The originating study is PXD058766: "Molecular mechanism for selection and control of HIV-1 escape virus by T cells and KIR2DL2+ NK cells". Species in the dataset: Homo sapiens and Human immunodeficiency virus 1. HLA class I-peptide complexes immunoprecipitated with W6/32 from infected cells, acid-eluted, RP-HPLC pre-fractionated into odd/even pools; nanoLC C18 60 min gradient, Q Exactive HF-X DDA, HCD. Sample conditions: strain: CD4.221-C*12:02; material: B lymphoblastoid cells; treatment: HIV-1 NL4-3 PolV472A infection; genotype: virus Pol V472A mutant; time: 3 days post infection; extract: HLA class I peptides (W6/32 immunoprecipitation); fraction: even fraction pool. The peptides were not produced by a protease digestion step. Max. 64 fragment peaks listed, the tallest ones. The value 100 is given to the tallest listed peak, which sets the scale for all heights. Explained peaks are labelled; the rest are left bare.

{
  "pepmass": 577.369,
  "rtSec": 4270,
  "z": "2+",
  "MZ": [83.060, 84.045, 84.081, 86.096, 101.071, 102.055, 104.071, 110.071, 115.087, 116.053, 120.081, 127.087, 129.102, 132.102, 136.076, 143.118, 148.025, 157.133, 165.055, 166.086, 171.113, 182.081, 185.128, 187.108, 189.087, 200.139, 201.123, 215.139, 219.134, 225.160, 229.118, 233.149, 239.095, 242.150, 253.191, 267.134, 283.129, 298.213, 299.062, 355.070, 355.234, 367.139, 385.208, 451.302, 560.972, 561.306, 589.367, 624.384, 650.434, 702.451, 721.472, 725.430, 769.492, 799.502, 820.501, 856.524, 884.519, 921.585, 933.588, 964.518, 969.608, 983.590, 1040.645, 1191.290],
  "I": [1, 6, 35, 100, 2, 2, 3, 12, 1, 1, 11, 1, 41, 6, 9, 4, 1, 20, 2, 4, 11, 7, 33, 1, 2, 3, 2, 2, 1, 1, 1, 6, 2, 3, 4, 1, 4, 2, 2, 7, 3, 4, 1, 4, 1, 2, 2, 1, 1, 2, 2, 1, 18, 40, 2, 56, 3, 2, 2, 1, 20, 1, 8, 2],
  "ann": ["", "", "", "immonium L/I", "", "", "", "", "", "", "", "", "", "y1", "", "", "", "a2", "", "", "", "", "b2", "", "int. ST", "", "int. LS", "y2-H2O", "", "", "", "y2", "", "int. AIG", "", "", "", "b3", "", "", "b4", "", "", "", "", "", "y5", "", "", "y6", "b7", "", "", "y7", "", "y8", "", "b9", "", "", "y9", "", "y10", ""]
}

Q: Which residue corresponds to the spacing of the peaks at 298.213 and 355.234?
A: Delta = 57.021; match: glycine (G) (residue mass 57.021).

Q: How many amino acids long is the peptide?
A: Its length is 11 residues.

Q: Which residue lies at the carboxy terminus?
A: Leucine or isoleucine (L/I)

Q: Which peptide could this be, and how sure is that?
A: IAIGPLRLSTL
Reliability: 99%
Competing matches: none in contention
Likely also present: VAVDPSILARL (2+, m/z 577.35): b2 171.113; b4 385.208; y7 769.492; y8 884.519; y9 983.590